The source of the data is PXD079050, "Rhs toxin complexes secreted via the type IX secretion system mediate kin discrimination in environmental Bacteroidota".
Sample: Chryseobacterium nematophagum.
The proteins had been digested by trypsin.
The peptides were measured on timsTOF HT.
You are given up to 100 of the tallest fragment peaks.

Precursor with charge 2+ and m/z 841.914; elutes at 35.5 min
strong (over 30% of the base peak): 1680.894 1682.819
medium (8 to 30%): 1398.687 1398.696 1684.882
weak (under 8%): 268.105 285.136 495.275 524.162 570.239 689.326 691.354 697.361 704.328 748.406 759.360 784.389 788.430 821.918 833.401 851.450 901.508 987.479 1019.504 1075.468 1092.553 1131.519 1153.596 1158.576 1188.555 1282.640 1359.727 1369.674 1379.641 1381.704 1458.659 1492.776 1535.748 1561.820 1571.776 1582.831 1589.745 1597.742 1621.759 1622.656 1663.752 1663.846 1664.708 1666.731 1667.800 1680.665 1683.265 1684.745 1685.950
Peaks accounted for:
m/z 1075.468: y9
m/z 1188.555: y10
m/z 1398.687: y12
m/z 1535.748: y13
m/z 285.136: b2
m/z 495.275: b4
m/z 851.450: b7
m/z 833.401: parent-NH3^2+
m/z 1682.819: parent
Best match: FHPIIQDVEENADR - 0.90
PTMs: none
Explained intensity: 49%
Neutral mass: 1681.813 Da
Stretches of unproven order: P3-I4, Q6-D7, V8-R14